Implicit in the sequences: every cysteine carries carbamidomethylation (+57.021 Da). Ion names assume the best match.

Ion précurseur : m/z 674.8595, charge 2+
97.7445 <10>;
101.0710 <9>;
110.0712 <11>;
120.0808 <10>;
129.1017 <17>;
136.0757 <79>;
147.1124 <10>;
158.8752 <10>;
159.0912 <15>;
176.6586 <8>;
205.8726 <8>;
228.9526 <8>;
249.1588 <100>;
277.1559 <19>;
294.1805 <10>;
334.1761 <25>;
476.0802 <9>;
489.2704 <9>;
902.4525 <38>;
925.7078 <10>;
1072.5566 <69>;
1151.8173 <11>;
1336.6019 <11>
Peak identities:
147.11 → y1
489.27 → y4
902.45 → y8
1072.56 → y10
277.16 → b2
334.18 → b3
129.10 → y1-18
249.16 → a2
101.07 → Imm-Q
136.08 → Imm-Y
Best candidate: YIGLGQLDLDNK - 85%
Modified residues: none; Calculated mass: 1347.7034 Da; Mass error: +0.8 ppm; Matched intensity: 74%; Bond coverage: 5 of 11; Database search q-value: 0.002; Neutral mass: 1347.704 Da; Termini: one end was not made by the enzyme; Stretches of unproven order: Y1-I2, G5-D8, L9-N11

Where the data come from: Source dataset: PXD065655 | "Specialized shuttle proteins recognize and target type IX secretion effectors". Sample organism: Flavobacterium johnsoniae. Recorded for this sample: strain: CJ1827 (streptomycin-resistant derivative of ATCC 17061); material: cell lysate; medium: Casitone Yeast Extract (CYE); extract: anti-GFP co-immunoprecipitation after DSSO cross-linking. Peptides were produced with trypsin as the protease. MS instrument: Q Exactive Plus. Peaks come from MaxQuant's processed lists, in which most multiply charged fragments are given as 1+.